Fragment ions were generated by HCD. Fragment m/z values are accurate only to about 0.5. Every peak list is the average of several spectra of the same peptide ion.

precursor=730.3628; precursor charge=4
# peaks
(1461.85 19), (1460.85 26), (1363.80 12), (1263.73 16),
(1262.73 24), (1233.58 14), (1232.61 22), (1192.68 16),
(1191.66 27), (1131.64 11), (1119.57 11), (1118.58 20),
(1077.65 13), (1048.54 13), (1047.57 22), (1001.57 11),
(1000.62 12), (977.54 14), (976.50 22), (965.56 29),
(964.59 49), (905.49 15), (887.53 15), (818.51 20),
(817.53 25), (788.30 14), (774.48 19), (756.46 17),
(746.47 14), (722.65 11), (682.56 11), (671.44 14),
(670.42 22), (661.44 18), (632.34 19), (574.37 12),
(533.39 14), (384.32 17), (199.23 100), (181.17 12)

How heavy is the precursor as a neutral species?
Neutral mass = 4 × (m/z − 1.00728) = 2917.422 Da.

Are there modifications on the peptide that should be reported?
None to report.

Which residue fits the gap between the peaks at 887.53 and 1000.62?
Spacing 113.09 -> leucine or isoleucine (L/I), residue mass 113.08.

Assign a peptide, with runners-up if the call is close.
LLYDSAHSIMAAANPTANIFFHEAWK - 0.99

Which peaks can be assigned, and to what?
533.39 y4; 670.42 y5; 817.53 y6; 964.59 y7; 1077.65 y8; 1191.66 y9; 1262.73 y10; 1363.80 y11; 682.56 y11 2+; 1460.85 y12; 788.30 y13 2+; 887.53 b8; 1000.62 b9; 1131.64 b10; 574.37 b5-H2O; 199.23 a2; 965.56 y7 M+1; 1192.68 y9 M+1; 1263.73 y10 M+1; 1461.85 y12 M+1

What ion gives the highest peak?
It is a2 at m/z 199.23: the first 2 residues (LL), charge 1+, minus CO.

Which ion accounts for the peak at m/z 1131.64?
m/z 1131.64, ion b10, the first 10 residues (LLYDSAHSIM), charge 1+.

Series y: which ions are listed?
y4, y5, y6, y7, y8, y9, y10, y11, y12 and y13.

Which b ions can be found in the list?
b8, b9 and b10.